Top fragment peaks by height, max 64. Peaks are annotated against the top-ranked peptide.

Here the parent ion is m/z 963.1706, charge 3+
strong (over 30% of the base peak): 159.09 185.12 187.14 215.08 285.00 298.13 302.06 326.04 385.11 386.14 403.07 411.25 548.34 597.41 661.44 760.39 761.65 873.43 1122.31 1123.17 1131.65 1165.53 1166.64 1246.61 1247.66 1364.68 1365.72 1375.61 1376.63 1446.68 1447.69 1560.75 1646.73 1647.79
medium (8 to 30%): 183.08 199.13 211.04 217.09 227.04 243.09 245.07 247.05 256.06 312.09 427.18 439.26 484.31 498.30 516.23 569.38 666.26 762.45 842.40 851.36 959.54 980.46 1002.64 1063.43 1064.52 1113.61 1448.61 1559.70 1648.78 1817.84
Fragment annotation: 185.12 y1 +R(+10.01) | 298.13 y2 +L | 411.25 y3 +L | 548.34 y4 +H | 661.44 y5 +L | 760.39 y6 +V | 873.43 y7 +L | 1002.64 y8 +E | 1131.65 y9 +E | 1246.61 y10 +D | 1375.61 y11 +E | 1446.68 y12 +A | 1559.70 y13 +L | 1646.73 y14 +S | 959.54 y17^2+ +TGL | 1122.31 y20^2+ +PLD | 302.06 b2 +WD | 403.07 b3 +T | 516.23 b4 +L | 385.11 b3-H2O | 1064.52 b19^2+ or y19-H2O^2+ | 159.09 imm W | 1247.66 y10 isotope | 1376.63 y11 isotope | 1447.69 y12 isotope | 1647.79 y14 isotope
Plausible peptides:
* WDTLEPLDTGLSLAEDEELVLHLLR(+10.01) - 99%
Monoisotopic mass: 2886.4890 Da
Backbone bonds with an ion: 19 of 24
Source protein: Probable ATP-dependent RNA helicase DDX10 (DDX10, Q13206)
Precursor neutral mass: 2886.490 Da
Residues the ladder does not order: W1-D2, P6-D8, T9-L11

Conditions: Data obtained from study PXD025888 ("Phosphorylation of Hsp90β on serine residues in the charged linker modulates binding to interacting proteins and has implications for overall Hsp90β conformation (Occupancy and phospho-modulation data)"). Organism(s): Homo sapiens. Recorded on Orbitrap Fusion. The fragment scans are low resolution (about ±0.5 m/z).